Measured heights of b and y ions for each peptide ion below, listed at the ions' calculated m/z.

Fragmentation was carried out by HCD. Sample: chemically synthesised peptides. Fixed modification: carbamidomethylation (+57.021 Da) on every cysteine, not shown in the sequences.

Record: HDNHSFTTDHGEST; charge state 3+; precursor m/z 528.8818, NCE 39
120.0655|35% <y1+>,
207.0975|16% <y2+>,
252.6011|100% <b4++>,
253.0931|76% <b2+>,
296.1171|75% <b5++>,
367.1360|60% <b3+>,
369.6513|10% <b6++>,
420.1752|6% <b7++>,
470.6990|3% <b8++>,
504.1950|41% <b4+>,
528.2125|62% <b9++>,
530.2205|16% <y5+>,
541.2253|3% <y10++>,
591.2270|16% <b5+>,
596.7419|5% <b10++>,
625.2527|6% <b11++>,
645.2474|5% <y6+>,
689.7740|2% <b12++>,
738.2954|6% <b6+>,
746.2952|11% <y7+>,
839.3431|3% <b7+>,
847.3428|14% <y8+>,
940.3907|2% <b8+>,
994.4113|5% <y9+>,
1055.4177|14% <b9+>,
1081.4432|2% <y10+>

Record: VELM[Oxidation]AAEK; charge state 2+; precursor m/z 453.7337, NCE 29
147.1128|9% <y1+>,
229.1183|52% <b2+>,
276.1554|6% <y2+>,
339.6782|10% <y6++>,
342.2024|3% <b3+>,
347.1925|9% <y3+>,
418.2296|22% <y4+>,
565.2650|22% <y5+>,
678.3491|100% <y6+>,
807.3917|57% <y7+>

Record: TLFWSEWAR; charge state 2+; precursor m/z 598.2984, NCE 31
175.1190|10% <y1+>,
215.1390|62% <b2+>,
246.1561|3% <y2+>,
362.2074|12% <b3+>,
417.6983|2% <y6++>,
432.2354|10% <y3+>,
491.2325|3% <y7++>,
548.2867|2% <b4+>,
561.2780|10% <y4+>,
635.3188|1% <b5+>,
648.3100|82% <y5+>,
834.3893|78% <y6+>,
981.4577|100% <y7+>

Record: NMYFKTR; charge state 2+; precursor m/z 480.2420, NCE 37
175.1190|31% <y1+>,
246.0907|16% <b2+>,
276.1666|27% <y2+>,
357.7003|10% <y5++>,
404.2616|28% <y3+>,
409.1540|7% <b3+>,
423.2206|5% <y6++>,
551.3300|75% <y4+>,
714.3933|100% <y5+>,
845.4338|8% <y6+>

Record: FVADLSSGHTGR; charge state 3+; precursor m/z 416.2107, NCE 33
175.1190|14% <y1+>,
232.1404|18% <y2+>,
235.6271|18% <y4++>,
247.1441|33% <b2+>,
264.1379|14% <y5++>,
307.6539|31% <y6++>,
333.1881|33% <y3+>,
351.1699|64% <y7++>,
407.7119|31% <y8++>,
465.2254|17% <y9++>,
470.2470|15% <y4+>,
500.7440|14% <y10++>,
527.2685|36% <y5+>,
614.3005|62% <y6+>,
701.3325|100% <y7+>,
814.4166|18% <y8+>,
929.4435|11% <y9+>,
1000.4807|3% <y10+>

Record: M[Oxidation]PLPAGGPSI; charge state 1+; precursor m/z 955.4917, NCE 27
245.0954|9% <b2+>,
316.1867|6% <y3+>,
358.1795|16% <b3+>,
373.2082|2% <y4+>,
430.2296|4% <y5+>,
455.2323|2% <b4+>,
501.2667|1% <y6+>,
526.2694|10% <b5+>,
583.2908|6% <b6+>,
598.3195|100% <y7+>,
640.3123|10% <b7+>,
711.4036|16% <y8+>,
808.4564|4% <y9+>,
824.3971|2% <b9+>

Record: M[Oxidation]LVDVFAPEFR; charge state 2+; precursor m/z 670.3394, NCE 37
175.1190|29% <y1+>,
261.1267|81% <b2+>,
322.1874|68% <y2+>,
360.1952|67% <b3+>,
451.2299|3% <y3+>,
475.2221|23% <b4+>,
548.2827|54% <y4+>,
574.2905|2% <b5+>,
619.3198|45% <y5+>,
766.3882|86% <y6+>,
865.4567|76% <y7+>,
980.4836|100% <y8+>,
1079.5520|59% <y9+>,
1192.6361|6% <y10+>